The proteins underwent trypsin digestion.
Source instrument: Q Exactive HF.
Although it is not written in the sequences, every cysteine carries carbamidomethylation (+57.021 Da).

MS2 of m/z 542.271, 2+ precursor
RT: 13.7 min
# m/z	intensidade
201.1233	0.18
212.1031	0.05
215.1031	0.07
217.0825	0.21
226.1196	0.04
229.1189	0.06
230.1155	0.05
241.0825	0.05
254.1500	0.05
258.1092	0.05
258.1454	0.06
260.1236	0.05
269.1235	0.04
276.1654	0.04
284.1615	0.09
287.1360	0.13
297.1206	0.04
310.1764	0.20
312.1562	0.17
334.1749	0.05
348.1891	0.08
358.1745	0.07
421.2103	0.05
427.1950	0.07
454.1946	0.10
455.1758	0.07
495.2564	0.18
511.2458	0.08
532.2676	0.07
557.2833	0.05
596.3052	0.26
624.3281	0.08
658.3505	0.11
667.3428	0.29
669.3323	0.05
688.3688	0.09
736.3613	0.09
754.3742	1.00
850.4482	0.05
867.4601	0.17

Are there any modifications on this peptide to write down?
No, none.

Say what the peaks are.
y(2) +YK 310.1764, y(4) +GQ 495.2564, y(5) +T 596.3052, y(6) +A 667.3428, y(6)^2+ 334.1749, y(7) +S 754.3742, y(8) +I 867.4601, b(2) +DT 217.0825, y(3)-NH3 421.2103, y(7)-H2O 736.3613, b(3)-H2O 312.1562, IS internal 201.1233, ATG-H2O internal 212.1031, ATG internal 230.1155, SAT internal 260.1236, TGQ-H2O internal 269.1235, TGQ internal 287.1360, ATGQ internal 358.1745

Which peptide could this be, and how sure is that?
1) DTISATGQYK (prob. 0.99)